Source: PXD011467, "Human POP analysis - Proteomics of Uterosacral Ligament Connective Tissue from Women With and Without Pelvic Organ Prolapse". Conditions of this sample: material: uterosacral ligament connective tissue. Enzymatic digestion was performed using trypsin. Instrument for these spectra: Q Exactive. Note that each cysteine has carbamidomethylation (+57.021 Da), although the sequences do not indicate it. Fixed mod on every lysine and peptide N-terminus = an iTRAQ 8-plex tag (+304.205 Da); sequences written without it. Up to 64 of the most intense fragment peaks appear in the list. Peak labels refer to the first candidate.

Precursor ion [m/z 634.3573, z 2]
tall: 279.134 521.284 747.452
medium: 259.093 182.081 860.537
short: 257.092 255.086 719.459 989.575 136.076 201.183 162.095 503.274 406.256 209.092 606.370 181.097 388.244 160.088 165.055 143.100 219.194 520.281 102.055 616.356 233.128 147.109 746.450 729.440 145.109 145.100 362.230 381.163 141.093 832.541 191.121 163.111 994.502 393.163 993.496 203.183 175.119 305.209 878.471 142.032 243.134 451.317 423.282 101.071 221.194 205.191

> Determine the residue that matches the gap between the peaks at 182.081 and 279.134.
The difference is 97.053, which corresponds to proline (P), residue mass 97.053.

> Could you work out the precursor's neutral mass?
Take the m/z, subtract 1.00728, multiply what remains by 2, and you get 1266.700 Da.

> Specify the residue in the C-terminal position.
Y, tyrosine.

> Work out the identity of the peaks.
y1+ +Y at 182.081; y2+ +P at 279.134; b1+ +T at 406.256; b2+ +D at 521.284; b4+ +LL at 747.452; b5+ +L at 860.537; b6+ +E at 989.575; b2-H2O+ at 503.274; b3-H2O+ at 616.356; b4-H2O+ at 729.440; a3+ at 606.370; a4+ at 719.459; a5+ at 832.541; internal LE at 243.134; immonium E at 102.055; immonium Y at 136.076; whole tag at 305.209

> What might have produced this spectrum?
TDLLLEPY, confident, 99%

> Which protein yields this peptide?
Myosin-9 (MYH9, P35579), residues 290 to 297.

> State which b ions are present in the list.
b1, b2, b4, b5 and b6.